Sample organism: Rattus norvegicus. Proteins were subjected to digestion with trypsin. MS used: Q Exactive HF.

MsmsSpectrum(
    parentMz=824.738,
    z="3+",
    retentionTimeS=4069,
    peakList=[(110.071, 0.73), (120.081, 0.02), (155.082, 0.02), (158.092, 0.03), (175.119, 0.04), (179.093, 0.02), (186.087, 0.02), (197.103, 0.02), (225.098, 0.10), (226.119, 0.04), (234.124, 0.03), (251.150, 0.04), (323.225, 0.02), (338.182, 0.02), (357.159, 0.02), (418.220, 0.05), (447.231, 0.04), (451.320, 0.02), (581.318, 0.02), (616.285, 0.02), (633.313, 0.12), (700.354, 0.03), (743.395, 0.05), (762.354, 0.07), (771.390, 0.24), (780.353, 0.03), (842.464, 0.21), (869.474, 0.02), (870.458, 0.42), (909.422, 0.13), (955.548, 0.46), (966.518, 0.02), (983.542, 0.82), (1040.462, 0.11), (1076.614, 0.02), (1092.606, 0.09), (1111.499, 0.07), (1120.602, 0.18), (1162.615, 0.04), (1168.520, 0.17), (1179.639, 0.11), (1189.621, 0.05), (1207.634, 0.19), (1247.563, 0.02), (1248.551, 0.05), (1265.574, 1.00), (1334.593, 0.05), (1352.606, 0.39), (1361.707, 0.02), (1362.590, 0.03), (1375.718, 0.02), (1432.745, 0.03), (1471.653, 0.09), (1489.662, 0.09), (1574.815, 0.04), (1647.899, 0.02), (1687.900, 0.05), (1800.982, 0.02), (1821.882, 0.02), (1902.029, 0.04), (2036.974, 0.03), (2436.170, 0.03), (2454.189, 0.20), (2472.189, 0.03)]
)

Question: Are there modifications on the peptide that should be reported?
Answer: Modifications to report: none.

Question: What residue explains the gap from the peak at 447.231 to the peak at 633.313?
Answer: Observed difference: 186.082. Matching residue: tryptophan (W). Residue mass: 186.079.

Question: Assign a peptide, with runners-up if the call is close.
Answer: NFRPAGGAVLHSPGAMFEWGSQR
Conf.: firm

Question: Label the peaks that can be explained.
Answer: 1265.574 y11; 983.542 b10; 110.071 immonium H; 955.548 a10; 870.458 b9; 1352.606 y12; 771.390 b8; 842.464 a9; 1207.634 b12; 1120.602 b11; 1168.520 y10; 909.422 y7; 633.313 y5; 1040.462 y8; 1179.639 a12; 225.098 internal HS; 1471.653 y13-H2O; 1092.606 a11; 1489.662 y13; 762.354 y6; 1111.499 y9; 1189.621 b12-H2O; 743.395 a8; 1248.551 y11-NH3; 418.220 b3; 1334.593 y12-H2O; 226.119 internal PAG; 175.119 y1; 447.231 y4; 251.150 internal LH; 700.354 b7; 1432.745 b15; 234.124 a2; 2472.189 precursor; 2036.974 y20-H2O; 158.092 y1-NH3; 186.087 internal AGG; 338.182 internal LHS; 120.081 immonium F; 1821.882 b18-H2O; 155.082 internal PG; 1247.563 y11-H2O; 616.285 y5-NH3; 966.518 b10-NH3; 197.103 internal HS-CO; 357.159 internal PGAM; 1361.707 b14

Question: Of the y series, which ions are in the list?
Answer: y1, y4, y5, y6, y7, y8, y9, y10, y11, y12 and y13.

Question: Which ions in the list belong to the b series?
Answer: b3, b7, b8, b9, b10, b11, b12, b14 and b15.